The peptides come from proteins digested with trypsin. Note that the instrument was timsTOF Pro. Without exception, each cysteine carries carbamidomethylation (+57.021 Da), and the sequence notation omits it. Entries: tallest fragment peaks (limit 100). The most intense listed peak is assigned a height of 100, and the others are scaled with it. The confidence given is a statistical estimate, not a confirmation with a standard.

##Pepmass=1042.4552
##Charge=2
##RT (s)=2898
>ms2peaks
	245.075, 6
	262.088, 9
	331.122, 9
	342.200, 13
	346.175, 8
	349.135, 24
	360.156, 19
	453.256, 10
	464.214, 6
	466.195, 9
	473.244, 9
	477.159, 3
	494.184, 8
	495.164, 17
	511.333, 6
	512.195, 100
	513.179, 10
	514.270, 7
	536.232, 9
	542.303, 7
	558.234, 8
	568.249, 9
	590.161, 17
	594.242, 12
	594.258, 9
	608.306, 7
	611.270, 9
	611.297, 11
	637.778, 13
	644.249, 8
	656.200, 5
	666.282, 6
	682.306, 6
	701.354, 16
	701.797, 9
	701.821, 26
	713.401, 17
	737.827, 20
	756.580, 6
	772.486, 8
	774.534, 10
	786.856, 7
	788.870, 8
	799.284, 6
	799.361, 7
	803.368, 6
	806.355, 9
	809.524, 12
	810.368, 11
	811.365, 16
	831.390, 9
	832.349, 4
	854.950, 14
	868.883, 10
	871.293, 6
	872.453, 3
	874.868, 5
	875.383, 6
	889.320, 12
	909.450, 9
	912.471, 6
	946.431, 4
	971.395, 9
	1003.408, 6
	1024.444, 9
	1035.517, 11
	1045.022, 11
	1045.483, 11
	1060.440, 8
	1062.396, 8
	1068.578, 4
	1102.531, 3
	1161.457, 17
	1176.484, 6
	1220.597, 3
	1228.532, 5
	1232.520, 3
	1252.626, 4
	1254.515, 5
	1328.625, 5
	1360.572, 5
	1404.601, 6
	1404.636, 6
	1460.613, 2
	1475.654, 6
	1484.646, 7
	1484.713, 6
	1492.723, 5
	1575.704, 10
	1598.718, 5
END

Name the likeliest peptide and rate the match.
1. LLDMLDEDDDVQAVYSNE: 99%

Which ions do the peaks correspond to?
  245.075 y2-NH3
  331.122 y3-H2O
  342.200 b3
  349.135 y3
  360.156 int. LDM
  464.214 int. VYSN
  473.244 b4
  494.184 y4-H2O
  495.164 y4-NH3
  512.195 y4
  594.242 y5-NH3
  611.270 y5
  682.306 y6
  701.354 b6
  810.368 y7
  1024.444 y9
  1060.440 b9
  1254.515 y11

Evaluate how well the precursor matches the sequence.
The theoretical m/z is 1042.4542, which gives an error of +0.9 ppm.

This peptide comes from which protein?
Probable transcriptional regulatory protein CCNA_03352 (CCNA_03352, B8H462), residues 223 to 240.

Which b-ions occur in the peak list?
b3, b4, b6 and b9.